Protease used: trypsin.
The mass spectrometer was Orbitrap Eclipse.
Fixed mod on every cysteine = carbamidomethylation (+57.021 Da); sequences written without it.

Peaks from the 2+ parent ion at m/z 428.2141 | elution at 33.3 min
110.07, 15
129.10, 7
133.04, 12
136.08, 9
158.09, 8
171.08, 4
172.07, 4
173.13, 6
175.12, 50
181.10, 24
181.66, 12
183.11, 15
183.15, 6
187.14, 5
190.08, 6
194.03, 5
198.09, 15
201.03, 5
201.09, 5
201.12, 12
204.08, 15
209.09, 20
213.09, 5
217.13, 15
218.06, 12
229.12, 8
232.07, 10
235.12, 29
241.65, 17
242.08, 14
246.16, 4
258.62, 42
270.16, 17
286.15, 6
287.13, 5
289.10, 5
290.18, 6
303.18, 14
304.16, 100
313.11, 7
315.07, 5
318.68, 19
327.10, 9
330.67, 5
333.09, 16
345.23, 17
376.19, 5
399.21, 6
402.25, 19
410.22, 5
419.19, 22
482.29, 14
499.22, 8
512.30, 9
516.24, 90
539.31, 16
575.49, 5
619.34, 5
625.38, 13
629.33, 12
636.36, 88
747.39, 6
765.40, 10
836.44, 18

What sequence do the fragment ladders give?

The precursor, m/z 428.2141 with charge state 2+, has neutral mass 854.414 Da.

Series: y; read from: C-terminus; start: water plus a proton (19.018):
y1 175.12: +156.10 = R
y2 304.16: +129.04 = E
y3 419.19: +115.03 = D
y4 516.24: +97.05 = P
y5 629.33: +113.09 = L/I
Whole peptide (MH+) minus the last y ion: 226.09 = a gap (could be E + P, in either order)

From these steps alone: {226.09}LPDER. Leu and Ile weigh the same, so both are written L.

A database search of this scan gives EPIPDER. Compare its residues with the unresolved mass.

226.09: EP, 226.095 by calculation
Calculated mass 854.413 Da; observed 854.414 Da.

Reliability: secure, 99%
Assignments: 158.09: y1-NH3+; 175.12: y1+; 209.09: b2-H2O+; 258.62: y4++; 286.15: y2-H2O+; 287.13: y2-NH3+; 304.16: y2+; 419.19: y3+; 499.22: y4-NH3+; 516.24: y4+; 629.33: y5+